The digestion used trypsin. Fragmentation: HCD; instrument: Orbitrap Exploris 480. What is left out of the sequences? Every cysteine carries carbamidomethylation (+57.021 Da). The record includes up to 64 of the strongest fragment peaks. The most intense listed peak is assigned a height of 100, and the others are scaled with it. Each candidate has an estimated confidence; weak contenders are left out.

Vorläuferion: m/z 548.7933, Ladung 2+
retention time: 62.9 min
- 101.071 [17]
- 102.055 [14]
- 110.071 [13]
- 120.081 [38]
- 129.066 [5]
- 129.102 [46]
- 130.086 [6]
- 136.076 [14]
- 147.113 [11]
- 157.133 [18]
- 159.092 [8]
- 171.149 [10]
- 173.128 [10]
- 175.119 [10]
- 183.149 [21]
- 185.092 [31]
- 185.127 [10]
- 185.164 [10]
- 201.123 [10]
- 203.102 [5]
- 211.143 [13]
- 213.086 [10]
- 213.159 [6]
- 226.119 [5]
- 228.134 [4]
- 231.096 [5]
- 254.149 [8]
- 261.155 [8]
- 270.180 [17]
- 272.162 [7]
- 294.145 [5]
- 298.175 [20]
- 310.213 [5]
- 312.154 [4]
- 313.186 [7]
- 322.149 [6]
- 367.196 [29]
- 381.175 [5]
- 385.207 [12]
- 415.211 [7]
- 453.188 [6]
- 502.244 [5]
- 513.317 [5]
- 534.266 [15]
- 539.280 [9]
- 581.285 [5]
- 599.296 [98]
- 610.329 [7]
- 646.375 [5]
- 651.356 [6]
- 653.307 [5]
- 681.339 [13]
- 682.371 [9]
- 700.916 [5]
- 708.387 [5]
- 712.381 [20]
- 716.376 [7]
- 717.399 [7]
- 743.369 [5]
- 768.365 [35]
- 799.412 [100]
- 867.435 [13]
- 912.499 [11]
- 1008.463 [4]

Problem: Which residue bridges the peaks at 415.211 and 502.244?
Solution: Delta = 87.033; match: serine (S) (residue mass 87.032).

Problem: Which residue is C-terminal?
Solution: Lysine (K)

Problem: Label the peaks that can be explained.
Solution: 147.113 = y1+; 415.211 = y3+; 502.244 = y4+; 599.296 = y5+; 712.381 = y6+; 799.412 = y7+; 912.499 = y8+; 185.092 = b2+; 298.175 = b3+; 385.207 = b4+; 682.371 = b7+; 129.102 = y1-H2O+; 130.086 = y1-NH3+; 581.285 = y5-H2O+; 367.196 = b4-H2O+; 270.180 = a3+; 157.133 = int AI-CO; 173.128 = int IS-CO; 183.149 = int IP-CO; 185.127 = int AI; 201.123 = int IS; 211.143 = int IP; 254.149 = int AIS-H2O; 272.162 = int AIS; 322.149 = int PSH; 453.188 = int PSHM; 110.071 = immonium H

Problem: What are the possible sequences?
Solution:
1) [+42.0106]-AAISIPSHMK	99%

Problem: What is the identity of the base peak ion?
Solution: Assignment for m/z 799.412: y7+, i.e. the last 7 residues (SIPSHMK), charge 1+.

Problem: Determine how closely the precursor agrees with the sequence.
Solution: theoretical_mz=548.7946; error=-2.4 ppm.